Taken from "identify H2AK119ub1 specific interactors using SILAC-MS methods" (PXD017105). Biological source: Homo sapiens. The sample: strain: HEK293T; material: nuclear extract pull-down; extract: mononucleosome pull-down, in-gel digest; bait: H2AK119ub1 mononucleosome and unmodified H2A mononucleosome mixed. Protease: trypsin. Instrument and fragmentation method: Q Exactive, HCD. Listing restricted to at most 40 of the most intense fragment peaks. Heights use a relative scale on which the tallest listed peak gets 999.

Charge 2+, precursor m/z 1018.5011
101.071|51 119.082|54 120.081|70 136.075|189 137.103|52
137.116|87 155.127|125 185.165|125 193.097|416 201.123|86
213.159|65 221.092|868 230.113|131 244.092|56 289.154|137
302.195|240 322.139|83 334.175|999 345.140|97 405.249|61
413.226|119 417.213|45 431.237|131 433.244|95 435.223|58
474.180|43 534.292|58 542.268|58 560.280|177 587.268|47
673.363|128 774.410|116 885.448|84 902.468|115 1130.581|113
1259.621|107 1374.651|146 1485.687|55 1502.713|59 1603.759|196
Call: GYLVTQDELDQTLEEFK(+8)
Reliability: 0.99
Molecular formula: C84[13C]6H138N18[15N]2O33; Calculated monoisotopic mass: 2034.9877 Da; Bond coverage: 14 of 16; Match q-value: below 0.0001; Source protein: DNA-directed RNA polymerases I, II, and III subunit RPABC1 (POLR2E, P19388); Protein positions: 25-41; Neutral mass: 2034.988 Da
Peaks accounted for:
- b3, 334.175
- b2, 221.092
- a2, 193.097
- y2, 302.195
- y13, 1603.759
- Y immonium, 136.075
- y4, 560.280
- y11, 1374.651
- int. TQ, 230.113
- y3, 431.237
- y5, 673.363
- int. LV-CO, 185.165
- y1, 155.127
- y3-H2O, 413.226
- y6, 774.410
- y7, 902.468
- y9, 1130.581
- y10, 1259.621
- int. TQD, 345.140
- b4, 433.244
- y1-H2O, 137.116
- int. VT, 201.123
- y7-NH3, 885.448
- F immonium, 120.081
- int. LV, 213.159
- a4, 405.249
- y12, 1502.713
- y4-H2O, 542.268
- b5, 534.292
- int. QD, 244.092
- y12-NH3, 1485.687
- Q immonium, 101.071
- int. TQDE, 474.180